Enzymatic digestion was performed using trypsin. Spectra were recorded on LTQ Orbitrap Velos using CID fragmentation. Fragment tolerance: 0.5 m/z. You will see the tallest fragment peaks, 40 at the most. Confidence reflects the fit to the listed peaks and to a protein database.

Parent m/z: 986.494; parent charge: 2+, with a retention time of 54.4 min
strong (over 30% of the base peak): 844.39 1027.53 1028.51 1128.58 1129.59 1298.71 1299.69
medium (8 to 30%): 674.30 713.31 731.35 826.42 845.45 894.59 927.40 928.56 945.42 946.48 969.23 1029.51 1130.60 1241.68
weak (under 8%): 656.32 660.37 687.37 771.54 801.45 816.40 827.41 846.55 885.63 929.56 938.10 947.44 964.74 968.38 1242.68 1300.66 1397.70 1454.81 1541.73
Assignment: AIMDSGVGITPENNGEIVR
Match confidence: 99%
Alternative assignments: nothing close
Theoretical neutral mass: 1970.9731 Da; Share of listed intensity explained: 90%; Residues whose order the peaks leave open: A1-I2, M3-D4, P11-E12, N14-R19
Assignments:
- 656.32: b7-H2O
- 674.30: b7
- 687.37: y6
- 713.31: b8-H2O
- 731.35: b8
- 771.54: y15²⁺
- 801.45: y7
- 816.40: a9
- 826.42: b9-H2O
- 827.41: b9-H2O 13C
- 844.39: b9
- 845.45: b9 13C
- 885.63: y17-H2O²⁺
- 894.59: y17²⁺
- 927.40: b10-H2O
- 928.56: b10-H2O 13C
- 945.42: b10
- 946.48: b10 13C
- 1027.53: y9
- 1028.51: y9 13C
- 1128.58: y10
- 1129.59: y10 13C
- 1241.68: y11
- 1242.68: y11 13C
- 1298.71: y12
- 1299.69: y12 13C
- 1397.70: y13
- 1454.81: y14
- 1541.73: y15